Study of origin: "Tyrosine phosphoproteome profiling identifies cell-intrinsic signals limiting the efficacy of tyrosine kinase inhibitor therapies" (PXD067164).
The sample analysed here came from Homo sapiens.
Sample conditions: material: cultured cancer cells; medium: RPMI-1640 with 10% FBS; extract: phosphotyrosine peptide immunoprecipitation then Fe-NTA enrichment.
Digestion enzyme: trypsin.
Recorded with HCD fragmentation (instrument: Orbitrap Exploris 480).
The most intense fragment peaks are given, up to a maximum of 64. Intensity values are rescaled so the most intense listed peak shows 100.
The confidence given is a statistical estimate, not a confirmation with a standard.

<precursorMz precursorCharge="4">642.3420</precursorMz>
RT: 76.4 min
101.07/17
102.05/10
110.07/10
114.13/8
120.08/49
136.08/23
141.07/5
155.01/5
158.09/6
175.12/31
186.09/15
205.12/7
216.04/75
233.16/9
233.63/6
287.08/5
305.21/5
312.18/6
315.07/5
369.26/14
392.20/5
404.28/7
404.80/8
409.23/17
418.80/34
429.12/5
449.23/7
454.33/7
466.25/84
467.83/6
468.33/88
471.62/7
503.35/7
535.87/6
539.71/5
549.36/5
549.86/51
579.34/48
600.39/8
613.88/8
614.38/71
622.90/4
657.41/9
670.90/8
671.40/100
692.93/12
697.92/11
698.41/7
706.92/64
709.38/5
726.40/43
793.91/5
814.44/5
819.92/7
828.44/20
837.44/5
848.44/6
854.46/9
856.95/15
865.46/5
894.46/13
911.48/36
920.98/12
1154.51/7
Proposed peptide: (+304.21)-K(+304.21)VVYENAY(+79.97)GQFIGPHR
Match confidence: 0.99
PTMs: a TMTpro tag on the N-terminus, a TMTpro tag on K1 and phosphorylation on Y8; Elemental formula: C103[13C]14H179N26[15N]4O32P; Error: -0.1 ppm; Share of listed intensity explained: 88%; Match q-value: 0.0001; Protein match: Thioredoxin reductase 1, cytoplasmic (TXNRD1, Q16881)
Ions assigned:
- y1 +R, 175.12
- y2 +H, 312.18
- y3 +P, 409.23
- y3(2+), 205.12
- y4 +G, 466.25
- y4(2+), 233.63
- y5 +I, 579.34
- y6 +F, 726.40
- y7 +Q, 854.46
- y8 +G, 911.48
- y9 +Y(+79.97), 1154.51
- b1(2+) +(+304.21)-K(+304.21), 369.26
- b2(2+) +V, 418.80
- b3(2+) +V, 468.33
- b4(2+) +Y, 549.86
- b5(2+) +E, 614.38
- b6(2+) +N, 671.40
- b7(2+) +A, 706.92
- b8(2+) +Y(+79.97), 828.44
- b9(2+) +G, 856.95
- b10(2+) +Q, 920.98
- y1-NH3, 158.09
- y3-NH3, 392.20
- y4-NH3, 449.23
- y6-NH3, 709.38
- y7-NH3, 837.44
- y8-NH3, 894.46
- b7-H2O(2+), 697.92
- b7-NH3(2+), 698.41
- b8-NH3(2+), 819.92
- b9-NH3(2+), 848.44
- internal-NA, 186.09
- internal-AY(+79.97)-CO, 287.08
- internal-AY(+79.97), 315.07
- internal-NAY(+79.97), 429.12
- Imm-Q, 101.07
- Imm-E, 102.05
- Imm-H, 110.07
- Imm-F, 120.08
- Imm-Y, 136.08
- Imm-Y(ph), 216.04
- tag ion, 305.21